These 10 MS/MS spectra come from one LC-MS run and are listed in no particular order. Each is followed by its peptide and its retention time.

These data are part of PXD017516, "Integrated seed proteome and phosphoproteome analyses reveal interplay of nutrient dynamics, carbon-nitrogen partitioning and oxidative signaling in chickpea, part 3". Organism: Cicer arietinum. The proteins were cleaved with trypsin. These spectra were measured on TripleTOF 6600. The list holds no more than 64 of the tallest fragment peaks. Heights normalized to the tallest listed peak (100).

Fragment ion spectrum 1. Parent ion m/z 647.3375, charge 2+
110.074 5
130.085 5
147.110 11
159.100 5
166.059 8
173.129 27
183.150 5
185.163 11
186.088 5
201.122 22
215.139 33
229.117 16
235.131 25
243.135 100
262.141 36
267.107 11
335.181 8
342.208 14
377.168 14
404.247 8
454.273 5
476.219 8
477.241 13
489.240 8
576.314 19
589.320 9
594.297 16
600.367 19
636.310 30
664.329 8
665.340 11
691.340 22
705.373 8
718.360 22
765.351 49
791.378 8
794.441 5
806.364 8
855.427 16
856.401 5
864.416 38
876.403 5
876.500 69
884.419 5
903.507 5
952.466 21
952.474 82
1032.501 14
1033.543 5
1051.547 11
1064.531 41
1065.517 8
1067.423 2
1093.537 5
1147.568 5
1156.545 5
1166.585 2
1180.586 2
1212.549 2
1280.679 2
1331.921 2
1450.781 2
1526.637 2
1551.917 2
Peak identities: y1+ (147.110), y2+ (262.141), y3+ (377.168), y5+ (589.320), y6+ (718.360), y7+ (855.427), y8+ (952.474), y9+ (1051.547), y10+ (1180.586), b2+ (243.135), b3+ (342.208), b5+ (576.314), b10+ (1147.568), y1-NH3+ (130.085), y9-H2O+ (1033.543), a2+ (215.139), internal PHELVD (691.340), immonium H (110.074)
Plausible peptides:
* IEVPHELVDDK (near certain, 99%)
Elution time: 24.3 minutes

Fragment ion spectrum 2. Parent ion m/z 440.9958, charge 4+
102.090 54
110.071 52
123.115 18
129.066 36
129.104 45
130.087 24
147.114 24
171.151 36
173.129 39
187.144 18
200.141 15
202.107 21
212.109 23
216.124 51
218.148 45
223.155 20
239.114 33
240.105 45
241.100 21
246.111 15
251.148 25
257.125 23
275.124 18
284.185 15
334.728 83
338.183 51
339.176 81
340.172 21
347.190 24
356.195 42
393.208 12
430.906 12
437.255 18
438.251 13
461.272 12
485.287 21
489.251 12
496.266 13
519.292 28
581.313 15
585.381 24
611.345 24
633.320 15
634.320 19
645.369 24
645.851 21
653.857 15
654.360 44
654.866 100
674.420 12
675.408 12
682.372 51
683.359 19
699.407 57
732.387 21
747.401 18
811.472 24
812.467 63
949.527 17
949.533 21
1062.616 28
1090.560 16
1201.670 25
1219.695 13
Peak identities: y1+ (147.114), y2+ (218.148), y3+ (347.190), y6+ (674.420), y7+ (811.472), y11+ (1219.695), y12++ (653.857), b2+ (257.125), b3+ (356.195), y1-H2O+ (129.104), y1-NH3+ (130.087), y2-H2O+ (200.141), y11-H2O+ (1201.670), b2-H2O+ (239.114), b3-H2O+ (338.183), b4-H2O+ (437.255), b6-H2O+ (581.313), internal SGT (246.111), immonium H (110.071)
Plausible peptides:
* QQVVSGTLHHITLEAK (near certain, 99%)
Elution time: 22.8 minutes

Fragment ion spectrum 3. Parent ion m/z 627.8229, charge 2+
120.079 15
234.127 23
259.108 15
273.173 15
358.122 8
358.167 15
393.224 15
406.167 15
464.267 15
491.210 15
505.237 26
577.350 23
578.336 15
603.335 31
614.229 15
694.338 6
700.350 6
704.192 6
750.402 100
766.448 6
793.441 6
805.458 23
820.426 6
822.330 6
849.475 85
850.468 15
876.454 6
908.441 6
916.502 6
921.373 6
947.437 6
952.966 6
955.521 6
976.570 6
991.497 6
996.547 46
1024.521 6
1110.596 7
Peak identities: y5+ (603.335), y6+ (750.402), y7+ (849.475), y8+ (996.547), y9+ (1110.596), b3+ (259.108), b4+ (406.167), b5+ (505.237), immonium F (120.079)
Plausible peptides:
* GSNFVFDELVK (near certain, 99%)
Elution time: 33.9 minutes

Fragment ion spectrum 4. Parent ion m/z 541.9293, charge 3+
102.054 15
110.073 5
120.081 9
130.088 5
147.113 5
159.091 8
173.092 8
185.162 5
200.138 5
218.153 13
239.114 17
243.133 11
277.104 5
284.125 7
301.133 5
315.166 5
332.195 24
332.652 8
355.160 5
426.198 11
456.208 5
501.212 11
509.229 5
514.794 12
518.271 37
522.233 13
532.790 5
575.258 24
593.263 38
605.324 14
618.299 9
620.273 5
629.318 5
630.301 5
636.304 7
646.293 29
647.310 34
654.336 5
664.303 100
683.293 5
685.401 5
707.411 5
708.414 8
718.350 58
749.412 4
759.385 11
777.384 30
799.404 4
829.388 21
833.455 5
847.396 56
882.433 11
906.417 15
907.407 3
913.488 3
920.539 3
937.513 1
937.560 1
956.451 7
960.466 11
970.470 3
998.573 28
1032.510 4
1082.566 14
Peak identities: y1+ (147.113), y2+ (218.153), y3+ (332.195), y4+ (518.271), y5+ (647.310), y6+ (718.350), y7+ (847.396), y8+ (960.466), b2+ (239.114), b5+ (522.233), b6+ (593.263), b7+ (664.303), b7++ (332.652), b8+ (777.384), b9+ (906.417), y1-NH3+ (130.088), y2-H2O+ (200.138), y3-NH3+ (315.166), y7-H2O+ (829.388), y12-NH3++ (636.304), b6-H2O+ (575.258), b7-H2O+ (646.293), b8-H2O+ (759.385), internal LE (243.133), internal PEG (284.125), internal PEGA (355.160), internal PEGAA (426.198), internal AEWN (501.212), immonium E (102.054), immonium H (110.073), immonium W (159.091)
Plausible peptides:
* HTPEGAALEAEWNAK (near certain, 99%)
Elution time: 24.5 minutes

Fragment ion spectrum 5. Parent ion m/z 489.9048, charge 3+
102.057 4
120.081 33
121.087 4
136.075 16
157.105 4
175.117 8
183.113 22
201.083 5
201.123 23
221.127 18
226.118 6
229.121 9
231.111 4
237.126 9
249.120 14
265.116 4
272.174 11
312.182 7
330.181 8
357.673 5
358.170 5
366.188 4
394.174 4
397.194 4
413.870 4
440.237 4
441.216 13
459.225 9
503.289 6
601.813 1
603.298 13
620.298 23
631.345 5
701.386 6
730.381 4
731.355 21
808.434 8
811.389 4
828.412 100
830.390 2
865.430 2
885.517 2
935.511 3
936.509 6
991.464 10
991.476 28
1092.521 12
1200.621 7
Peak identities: y1+ (175.117), y2+ (312.182), y3+ (440.237), y4+ (603.298), y5+ (731.355), y5++ (366.188), y6+ (828.412), y7+ (991.476), y8+ (1092.521), y9++ (620.298), y9+++ (413.870), b2+ (229.121), y5-NH3++ (357.673), y6-NH3+ (811.389), b3-H2O+ (358.170), b4-H2O+ (459.225), a2+ (201.123), internal PQ (226.118), immonium F (120.081), immonium Y (136.075)
Plausible peptides:
* EVFTYPQYQHR (near certain, 99%)
Elution time: 22.9 minutes

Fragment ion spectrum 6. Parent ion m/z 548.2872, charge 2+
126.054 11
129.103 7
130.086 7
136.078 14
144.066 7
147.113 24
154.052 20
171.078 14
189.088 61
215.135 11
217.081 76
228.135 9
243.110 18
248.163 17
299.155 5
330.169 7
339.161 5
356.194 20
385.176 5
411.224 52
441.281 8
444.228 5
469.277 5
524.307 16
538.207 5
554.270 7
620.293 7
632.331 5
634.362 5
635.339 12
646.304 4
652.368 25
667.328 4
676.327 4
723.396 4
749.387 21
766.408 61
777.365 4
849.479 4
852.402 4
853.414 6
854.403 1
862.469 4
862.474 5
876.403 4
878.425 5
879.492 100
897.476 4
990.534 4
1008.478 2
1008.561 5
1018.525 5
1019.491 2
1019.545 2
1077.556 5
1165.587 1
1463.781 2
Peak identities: y1+ (147.113), y2+ (248.163), y3+ (411.224), y4+ (524.307), y5+ (652.368), y6+ (766.408), y7+ (879.492), b2+ (217.081), b3+ (330.169), y1-H2O+ (129.103), y1-NH3+ (130.086), y5-H2O+ (634.362), y5-NH3+ (635.339), y6-NH3+ (749.387), y7-NH3+ (862.469), y8-H2O+ (990.534), b6-H2O+ (667.328), a2+ (189.088), internal LN (228.135), internal NQ (243.110), internal LNQ (356.194), internal LNQI (469.277), immonium Y (136.078)
Plausible peptides:
* SELNQIYTK (near certain, 99%)
Elution time: 22.1 minutes

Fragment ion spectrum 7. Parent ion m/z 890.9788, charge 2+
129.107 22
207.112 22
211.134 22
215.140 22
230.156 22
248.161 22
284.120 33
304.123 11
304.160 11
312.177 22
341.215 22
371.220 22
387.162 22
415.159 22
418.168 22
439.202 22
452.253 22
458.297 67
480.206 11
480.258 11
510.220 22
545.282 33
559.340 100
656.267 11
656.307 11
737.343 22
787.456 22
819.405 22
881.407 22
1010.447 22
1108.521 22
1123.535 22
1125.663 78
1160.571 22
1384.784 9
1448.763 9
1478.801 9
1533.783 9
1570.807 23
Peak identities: y2+ (248.161), y4+ (458.297), y5+ (559.340), y7+ (787.456), y10+ (1125.663), y14+ (1570.807), b6+ (656.307), b8+ (881.407), b10+ (1123.535), b14+ (1533.783)
Plausible peptides:
* LPGEMQPQLEVTPITK (near certain, 99%)
Elution time: 29.5 minutes

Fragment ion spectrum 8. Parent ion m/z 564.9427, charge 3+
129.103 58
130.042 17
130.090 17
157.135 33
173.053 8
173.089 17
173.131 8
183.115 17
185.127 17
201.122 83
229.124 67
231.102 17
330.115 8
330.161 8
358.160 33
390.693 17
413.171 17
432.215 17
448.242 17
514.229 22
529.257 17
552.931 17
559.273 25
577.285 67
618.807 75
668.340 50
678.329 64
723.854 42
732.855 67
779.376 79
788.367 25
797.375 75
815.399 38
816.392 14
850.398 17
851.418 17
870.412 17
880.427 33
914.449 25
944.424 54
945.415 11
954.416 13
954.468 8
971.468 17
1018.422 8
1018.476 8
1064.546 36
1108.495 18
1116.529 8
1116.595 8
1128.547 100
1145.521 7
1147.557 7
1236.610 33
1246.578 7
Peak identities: y4+ (448.242), y5+ (577.285), y6+ (678.329), y7+ (779.376), y10+ (1108.495), y11+ (1236.610), y11++ (618.807), y12++ (668.340), y13++ (732.855), y14++ (797.375), b3+ (358.160), b8+ (914.449), b10+ (1116.529), y1-H2O+ (129.103), y13-H2O++ (723.854), y14-H2O++ (788.367), a2+ (201.122), a3+ (330.161), prec-NH3+++ (559.273)
Plausible peptides:
* VEEVKEEATTEEATK (near certain, 99%)
Elution time: 16.4 minutes

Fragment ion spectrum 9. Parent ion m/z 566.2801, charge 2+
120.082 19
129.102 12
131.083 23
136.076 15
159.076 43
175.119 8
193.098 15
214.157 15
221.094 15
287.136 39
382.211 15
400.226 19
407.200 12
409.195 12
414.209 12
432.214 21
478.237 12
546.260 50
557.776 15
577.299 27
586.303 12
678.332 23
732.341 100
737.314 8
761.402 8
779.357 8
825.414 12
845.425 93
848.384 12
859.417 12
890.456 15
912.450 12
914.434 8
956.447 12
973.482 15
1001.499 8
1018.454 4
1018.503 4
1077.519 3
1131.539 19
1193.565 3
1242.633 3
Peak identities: y1+ (175.119), y3+ (432.214), y4+ (546.260), y5+ (732.341), y6+ (845.425), y7+ (973.482), b2+ (159.076), b3+ (287.136), b4+ (400.226), b5+ (586.303), y3-H2O+ (414.209), y7-NH3+ (956.447), y7-H2O++ (478.237), b4-H2O+ (382.211), a2+ (131.083), prec-NH3++ (557.776)
Plausible peptides:
* SAQLWNEQR (near certain, 99%)
Elution time: 22.1 minutes

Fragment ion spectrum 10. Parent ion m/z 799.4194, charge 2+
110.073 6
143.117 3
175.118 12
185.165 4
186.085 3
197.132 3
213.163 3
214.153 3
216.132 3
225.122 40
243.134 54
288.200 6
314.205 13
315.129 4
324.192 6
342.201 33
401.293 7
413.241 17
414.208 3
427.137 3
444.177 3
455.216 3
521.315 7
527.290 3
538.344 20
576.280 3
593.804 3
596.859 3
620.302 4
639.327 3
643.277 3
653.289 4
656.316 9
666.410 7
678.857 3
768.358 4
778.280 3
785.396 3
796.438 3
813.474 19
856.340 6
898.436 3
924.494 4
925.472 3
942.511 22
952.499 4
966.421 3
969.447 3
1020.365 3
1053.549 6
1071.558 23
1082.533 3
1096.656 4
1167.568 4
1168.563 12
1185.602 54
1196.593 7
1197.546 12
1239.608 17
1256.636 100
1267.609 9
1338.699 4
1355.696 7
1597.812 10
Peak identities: y1+ (175.118), y2+ (288.200), y3+ (401.293), y4+ (538.344), y5+ (666.410), y6+ (813.474), y7+ (942.511), y8+ (1071.558), y9+ (1185.602), y10+ (1256.636), y11+ (1355.696), b2+ (243.134), b3+ (342.201), b4+ (413.241), b5+ (527.290), b6+ (656.316), b10+ (1197.546), y4-NH3+ (521.315), y6-NH3+ (796.438), y7-H2O+ (924.494), y7-NH3+ (925.472), y8-H2O+ (1053.549), y9-H2O+ (1167.568), y9-NH3+ (1168.563), y10-NH3+ (1239.608), y10-NH3++ (620.302), y11-NH3+ (1338.699), b2-H2O+ (225.122), b3-H2O+ (324.192), a3+ (314.205), internal AN (186.085), internal ANE (315.129), immonium H (110.073)
Plausible peptides:
* [Acetyl]-SLVANEEFQHILR (near certain, 99%)
Elution time: 34.6 minutes